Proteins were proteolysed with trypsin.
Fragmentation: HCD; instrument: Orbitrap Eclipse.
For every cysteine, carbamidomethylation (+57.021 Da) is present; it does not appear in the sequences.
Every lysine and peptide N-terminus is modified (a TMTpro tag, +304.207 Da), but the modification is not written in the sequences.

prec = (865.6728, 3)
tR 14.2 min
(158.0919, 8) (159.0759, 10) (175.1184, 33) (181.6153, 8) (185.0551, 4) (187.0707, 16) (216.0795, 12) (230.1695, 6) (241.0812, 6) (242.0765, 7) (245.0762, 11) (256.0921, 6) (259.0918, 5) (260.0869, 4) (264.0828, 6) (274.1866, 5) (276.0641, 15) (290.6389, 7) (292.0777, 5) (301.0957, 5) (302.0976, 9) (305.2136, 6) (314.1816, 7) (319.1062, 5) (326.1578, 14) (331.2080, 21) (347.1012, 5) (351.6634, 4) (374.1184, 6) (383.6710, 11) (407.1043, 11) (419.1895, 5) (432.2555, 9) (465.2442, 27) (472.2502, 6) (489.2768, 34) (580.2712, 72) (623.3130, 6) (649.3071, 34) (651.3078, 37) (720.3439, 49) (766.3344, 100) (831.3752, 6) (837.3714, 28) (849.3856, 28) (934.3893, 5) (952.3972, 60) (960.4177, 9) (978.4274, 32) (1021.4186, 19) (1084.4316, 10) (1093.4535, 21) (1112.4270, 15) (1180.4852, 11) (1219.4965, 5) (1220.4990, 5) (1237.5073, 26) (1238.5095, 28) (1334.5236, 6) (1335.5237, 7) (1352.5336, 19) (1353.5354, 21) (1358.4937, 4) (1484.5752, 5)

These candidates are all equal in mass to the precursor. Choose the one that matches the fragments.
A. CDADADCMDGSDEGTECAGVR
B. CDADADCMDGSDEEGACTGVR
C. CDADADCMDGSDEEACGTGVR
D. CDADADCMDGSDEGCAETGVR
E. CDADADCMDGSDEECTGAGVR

Which one? C, CDADADCMDGSDEEACGTGVR.

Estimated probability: 99%
Assignments:
mz,ion
158.0919,y1-NH3
159.0759,int(GT)
175.1184,y1
187.0707,int(DA)
241.0812,int(EE-H2O)
242.0765,int(DGS-H2O)
245.0762,int(DE)
259.0918,int(EE)
260.0869,int(DGS)
264.0828,int(CM-CO)
274.1866,y2
276.0641,int(DC)
292.0777,int(CM)
301.0957,int(CGT-H2O)
302.0976,int(DAD)
305.2136,tag ion
314.1816,y3-NH3
319.1062,int(CGT)
331.2080,y3
347.1012,int(ADC)
374.1184,int(DEE)
407.1043,int(DCM)
432.2555,y4
465.2442,b1
472.2502,y5-NH3
489.2768,y5
580.2712,b2
623.3130,a3
649.3071,y6
651.3078,b3
720.3439,y7
766.3344,b4
831.3752,y8-H2O
837.3714,b5
849.3856,y8
934.3893,b6-H2O
952.3972,b6
960.4177,y9-H2O
978.4274,y9
1084.4316,a7
1093.4535,y10
1112.4270,b7
1180.4852,y11
1219.4965,y12-H2O
1220.4990,y12-H2O isotope
1237.5073,y12
1238.5095,y12 isotope
1334.5236,y13-H2O
1335.5237,y13-H2O isotope
1352.5336,y13
1353.5354,y13 isotope
1358.4937,b9